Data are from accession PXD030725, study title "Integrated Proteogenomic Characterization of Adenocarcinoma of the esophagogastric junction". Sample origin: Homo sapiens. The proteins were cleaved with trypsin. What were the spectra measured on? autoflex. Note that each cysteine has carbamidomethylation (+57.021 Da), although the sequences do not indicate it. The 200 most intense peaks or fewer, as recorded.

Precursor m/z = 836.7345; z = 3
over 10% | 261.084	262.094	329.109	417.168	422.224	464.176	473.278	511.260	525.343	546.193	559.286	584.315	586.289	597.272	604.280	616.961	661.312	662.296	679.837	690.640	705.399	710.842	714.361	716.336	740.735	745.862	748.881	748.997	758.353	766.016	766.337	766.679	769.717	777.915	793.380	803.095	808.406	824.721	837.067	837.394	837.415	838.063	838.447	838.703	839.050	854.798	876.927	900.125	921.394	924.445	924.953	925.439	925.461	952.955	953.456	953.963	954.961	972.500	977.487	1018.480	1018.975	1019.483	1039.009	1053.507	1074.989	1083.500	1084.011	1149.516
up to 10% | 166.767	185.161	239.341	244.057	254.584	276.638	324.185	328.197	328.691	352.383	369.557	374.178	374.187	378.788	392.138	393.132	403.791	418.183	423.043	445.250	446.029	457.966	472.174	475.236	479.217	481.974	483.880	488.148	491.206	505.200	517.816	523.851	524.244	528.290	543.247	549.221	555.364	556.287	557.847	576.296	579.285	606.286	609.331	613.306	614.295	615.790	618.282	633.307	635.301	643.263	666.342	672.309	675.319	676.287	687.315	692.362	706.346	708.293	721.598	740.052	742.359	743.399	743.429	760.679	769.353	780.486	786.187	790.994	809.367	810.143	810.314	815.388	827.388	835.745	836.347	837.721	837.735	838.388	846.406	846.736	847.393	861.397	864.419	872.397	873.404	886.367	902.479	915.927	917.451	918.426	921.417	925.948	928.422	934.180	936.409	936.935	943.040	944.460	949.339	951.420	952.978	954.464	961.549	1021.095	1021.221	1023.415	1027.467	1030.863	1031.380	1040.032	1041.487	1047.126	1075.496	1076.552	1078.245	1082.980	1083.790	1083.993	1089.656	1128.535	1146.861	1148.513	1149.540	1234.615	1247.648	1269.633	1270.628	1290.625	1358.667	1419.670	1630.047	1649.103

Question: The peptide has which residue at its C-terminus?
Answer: The residue is lysine (K).

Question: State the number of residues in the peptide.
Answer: Peptide length = 23 residues.

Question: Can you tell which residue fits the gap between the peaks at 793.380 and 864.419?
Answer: The residue matching the gap of 71.039 is alanine (A), residue mass 71.037.

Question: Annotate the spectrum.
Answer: 952.96 -> y18 2+ | 924.45 -> y17 2+ | 953.46 -> y18 2+ isotope | 924.95 -> y17 2+ isotope | 953.96 -> y18 2+ 2nd isotope | 766.02 -> y21 3+ | 793.38 -> y7 | 604.28 -> b5 | 422.22 -> y4 | 661.31 -> b6 | 745.86 -> y14 2+ | 559.29 -> y5 | 977.49 -> y9 | 925.46 -> y17 2+ 2nd isotope | 1018.48 -> b9 | 1019.48 -> b9 isotope | 758.35 -> b7 | 185.16 -> a2 | 1148.51 -> y21 2+ | 706.35 -> y6 | 954.46 -> y18 2+ 3rd isotope | 827.39 -> y15 2+ | 846.41 -> y8-H2O | 1082.98 -> y20 2+ | 1419.67 -> y13 | 864.42 -> y8 | 915.93 -> y17-NH3 2+ | 847.39 -> y8-NH3 | 944.46 -> y18-NH3 2+ | 1128.54 -> b11-H2O | 633.31 -> a6 | 1234.62 -> y11

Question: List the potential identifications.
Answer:
#1 VLMEMGPPYAGQQELASFHSTSK, probability 99%